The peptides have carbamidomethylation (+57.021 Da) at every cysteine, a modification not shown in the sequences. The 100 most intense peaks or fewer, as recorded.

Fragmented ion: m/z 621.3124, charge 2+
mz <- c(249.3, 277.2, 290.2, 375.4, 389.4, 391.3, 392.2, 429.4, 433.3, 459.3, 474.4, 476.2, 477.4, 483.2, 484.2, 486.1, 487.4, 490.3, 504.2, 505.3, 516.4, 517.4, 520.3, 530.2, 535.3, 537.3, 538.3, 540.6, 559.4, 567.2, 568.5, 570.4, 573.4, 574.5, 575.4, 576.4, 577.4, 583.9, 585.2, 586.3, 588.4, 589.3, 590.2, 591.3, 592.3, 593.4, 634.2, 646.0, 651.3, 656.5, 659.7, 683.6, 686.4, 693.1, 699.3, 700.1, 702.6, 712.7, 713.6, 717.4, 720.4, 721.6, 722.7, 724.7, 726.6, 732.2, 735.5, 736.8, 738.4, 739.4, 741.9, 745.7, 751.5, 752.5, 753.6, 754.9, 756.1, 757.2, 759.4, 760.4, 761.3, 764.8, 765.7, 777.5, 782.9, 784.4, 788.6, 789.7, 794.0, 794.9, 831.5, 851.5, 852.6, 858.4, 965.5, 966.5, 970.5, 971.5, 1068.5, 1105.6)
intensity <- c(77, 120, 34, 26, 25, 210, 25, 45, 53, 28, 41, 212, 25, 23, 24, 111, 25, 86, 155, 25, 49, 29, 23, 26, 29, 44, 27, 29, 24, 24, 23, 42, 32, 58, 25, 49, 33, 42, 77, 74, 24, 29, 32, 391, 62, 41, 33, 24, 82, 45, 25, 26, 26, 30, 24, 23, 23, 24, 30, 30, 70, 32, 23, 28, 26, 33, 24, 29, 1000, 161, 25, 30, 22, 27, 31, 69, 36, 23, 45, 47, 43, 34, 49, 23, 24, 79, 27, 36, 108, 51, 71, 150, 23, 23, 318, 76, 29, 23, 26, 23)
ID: FENIFTTVDR (prob. 99%)
Modifications: none; Elemental formula: C56H84N14O18; Theoretical neutral mass: 1240.6088 Da; Bond coverage: 6 of 9; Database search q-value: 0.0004; Protein match: Adenosine deaminase (Adgf-D, Q9VFS1); Taxon: Drosophila melanogaster; Observed mass: 1240.610 Da
Interpreted peaks: 249.3 (a_2); 277.2 (b_2); 290.2 (y_2); 391.3 (b_3); 392.2 (b_3 isotope); 476.2 (a_4); 490.3 (y_4); 504.2 (b_4); 505.3 (b_4 isotope); 591.3 (y_5); 592.3 (y_5 isotope); 651.3 (b_5); 720.4 (y_6-H2O); 738.4 (y_6); 739.4 (y_6 isotope); 752.5 (b_6); 851.5 (y_7); 852.6 (y_7 isotope); 965.5 (y_8); 966.5 (y_8 isotope)

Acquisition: Source species: Drosophila melanogaster. Conditions of this sample: material: whole larvae; genotype: act-Gal4, Gal80ts > UAS-Ihog-RFP; treatment: RFP-Trap pull-down of Ihog-RFP; time: 18 h transgene expression; extract: RFP-Trap immunoprecipitate. Enzymatic digestion was performed using trypsin. Acquired on LTQ Orbitrap Velos with CID. Low-resolution MS/MS; allow 0.5 m/z on fragment masses.